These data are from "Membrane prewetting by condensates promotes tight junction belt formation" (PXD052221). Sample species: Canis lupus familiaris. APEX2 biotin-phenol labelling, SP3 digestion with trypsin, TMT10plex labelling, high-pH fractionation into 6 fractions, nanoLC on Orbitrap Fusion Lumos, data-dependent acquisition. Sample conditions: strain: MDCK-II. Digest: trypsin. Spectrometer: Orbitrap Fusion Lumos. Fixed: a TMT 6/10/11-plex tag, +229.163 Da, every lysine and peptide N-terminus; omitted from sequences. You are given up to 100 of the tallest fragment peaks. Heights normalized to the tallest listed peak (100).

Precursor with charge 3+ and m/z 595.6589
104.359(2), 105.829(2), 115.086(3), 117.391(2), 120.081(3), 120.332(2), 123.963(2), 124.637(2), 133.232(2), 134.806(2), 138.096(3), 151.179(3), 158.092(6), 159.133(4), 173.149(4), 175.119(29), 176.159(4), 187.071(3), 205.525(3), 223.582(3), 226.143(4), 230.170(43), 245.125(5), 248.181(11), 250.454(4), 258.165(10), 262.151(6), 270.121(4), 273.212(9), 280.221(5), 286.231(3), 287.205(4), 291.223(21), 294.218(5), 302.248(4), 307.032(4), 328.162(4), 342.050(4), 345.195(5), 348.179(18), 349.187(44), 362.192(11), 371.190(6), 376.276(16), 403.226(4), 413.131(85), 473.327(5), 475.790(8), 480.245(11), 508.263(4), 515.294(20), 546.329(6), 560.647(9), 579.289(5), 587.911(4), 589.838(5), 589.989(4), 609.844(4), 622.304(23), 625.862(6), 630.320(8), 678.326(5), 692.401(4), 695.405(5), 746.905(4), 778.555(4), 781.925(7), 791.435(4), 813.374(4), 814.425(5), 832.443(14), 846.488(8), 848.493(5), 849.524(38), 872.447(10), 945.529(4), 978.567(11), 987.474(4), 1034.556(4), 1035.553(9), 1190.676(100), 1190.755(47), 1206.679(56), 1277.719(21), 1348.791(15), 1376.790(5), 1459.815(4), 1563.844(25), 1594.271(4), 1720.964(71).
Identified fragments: y1 = 175.119; y2 = 262.151; y5 = 579.289; b1(2+) = 294.218; b3 = 849.524; b4 = 978.567; b5(2+) = 546.329; b6 = 1206.679; b7 = 1277.719; b8 = 1376.790; y1-NH3 = 158.092; y2-NH3 = 245.125; y5-CH4SO = 515.294; y6-CH4SO = 630.320; y8-CH4SO = 872.447; y9-CH4SO = 987.474; b9-CH4SO = 1459.815; a8 = 1348.791; p-NH3(3+) = 589.989; imm F = 120.081; tag ion = 230.170
First choice: KFDELDAVM[Oxidation]SR
Est. probability: 99%
Mods: oxidation on M9
Formula: C72[13C]8H131N17[15N]2O24S
Error: +0.3 ppm
Intensity explained: 29%
Backbone bonds with an ion: 9 of 10
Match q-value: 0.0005
Source protein: MARVEL domain containing 2 (MARVELD2, A0A8C0QH94)
Organism: Canis lupus
Order taken from the database: F2-D3